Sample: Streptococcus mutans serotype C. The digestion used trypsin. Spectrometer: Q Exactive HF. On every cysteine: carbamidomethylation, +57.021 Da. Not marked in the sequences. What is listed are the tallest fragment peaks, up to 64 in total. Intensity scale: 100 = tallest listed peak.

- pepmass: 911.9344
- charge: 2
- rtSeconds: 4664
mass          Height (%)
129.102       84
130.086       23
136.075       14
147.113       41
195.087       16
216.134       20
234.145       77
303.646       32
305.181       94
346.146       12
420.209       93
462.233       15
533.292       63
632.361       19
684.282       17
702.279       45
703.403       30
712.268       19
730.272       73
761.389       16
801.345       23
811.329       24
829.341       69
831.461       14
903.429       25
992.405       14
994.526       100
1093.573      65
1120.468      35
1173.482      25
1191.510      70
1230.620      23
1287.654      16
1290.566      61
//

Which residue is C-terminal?
Lysine, i.e. K.

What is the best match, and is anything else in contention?
  EGDSFGHVYQAVIDASK	0.99

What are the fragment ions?
129.102 [y1-H2O] | 130.086 [y1-NH3] | 136.075 [imm(Y)] | 147.113 [y1] | 195.087 [internal-GH] | 216.134 [y2-H2O] | 234.145 [y2] | 305.181 [y3] | 420.209 [y4] | 462.233 [internal-VYQA] | 533.292 [y5] | 632.361 [y6] | 702.279 [a7] | 703.403 [y7] | 712.268 [b7-H2O] | 730.272 [b7] | 761.389 [y14++] | 811.329 [b8-H2O] | 829.341 [b8] | 831.461 [y8] | 903.429 [prec-NH3++] | 992.405 [b9] | 994.526 [y9] | 1093.573 [y10] | 1120.468 [b10] | 1173.482 [b11-H2O] | 1191.510 [b11] | 1287.654 [y12] | 1290.566 [b12]

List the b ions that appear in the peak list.
b7, b8, b9, b10, b11 and b12.

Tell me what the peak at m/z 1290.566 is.
That's b12 at m/z 1290.566, in other words the first 12 residues (EGDSFGHVYQAV), charge 1+.

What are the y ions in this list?
y1, y2, y3, y4, y5, y6, y7, y8, y9, y10, y12 and y14.

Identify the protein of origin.
dTDP-4-keto-L-rhamnose reductase (rmlC, P95779), residues 102 to 118; the same sequence is also encoded elsewhere (other genes: 1).